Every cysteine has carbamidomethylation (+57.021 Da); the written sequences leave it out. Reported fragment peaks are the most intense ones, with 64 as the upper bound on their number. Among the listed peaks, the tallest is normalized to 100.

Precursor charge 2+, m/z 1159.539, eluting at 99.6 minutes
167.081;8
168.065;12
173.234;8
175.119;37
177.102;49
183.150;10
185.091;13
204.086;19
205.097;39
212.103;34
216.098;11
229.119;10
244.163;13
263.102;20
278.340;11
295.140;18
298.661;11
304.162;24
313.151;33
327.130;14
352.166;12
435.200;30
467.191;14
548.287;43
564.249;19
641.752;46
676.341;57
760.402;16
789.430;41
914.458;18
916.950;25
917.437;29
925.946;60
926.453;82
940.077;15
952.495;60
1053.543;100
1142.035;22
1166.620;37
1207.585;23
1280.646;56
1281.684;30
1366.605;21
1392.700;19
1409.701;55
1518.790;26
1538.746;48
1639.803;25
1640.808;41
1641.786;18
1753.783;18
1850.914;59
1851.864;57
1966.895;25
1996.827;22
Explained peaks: 175.119: y1; 304.162: y2; 435.200: y3; 548.287: y4; 676.341: y5; 789.430: y6; 952.495: y7; 1053.543: y8; 1166.620: y9; 1280.646: y10; 1409.701: y11; 1538.746: y12; 1639.803: y13; 1851.864: y15; 926.453: y15++; 1966.895: y16; 205.097: b2; 352.166: b3; 467.191: b4; 564.249: b5; 1366.605: b12; 1392.700: y11-NH3; 917.437: y15-H2O++; 1753.783: b15-NH3; 177.102: a2; 263.102: int. FD; 1640.808: y13 isotope
Proposed peptide: GFFDPN[Deamidated]TEENLTYLQLMER [75%] / GFFDPNTEENLTYLQLMER isolated at M+1 [25%]
Either deamidation, or the instrument picked a heavier isotope.
Protein match: Plectin (Plec, Q9QXS1)
Organism: Mus musculus

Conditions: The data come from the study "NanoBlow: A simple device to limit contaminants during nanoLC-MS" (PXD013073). Taxon: Mus musculus. Recorded for this sample: material: brain tryptic digest; dose: 100 ng peptide injected. The digest was prepared with trypsin. Instrument: Q Exactive; fragmentation: HCD.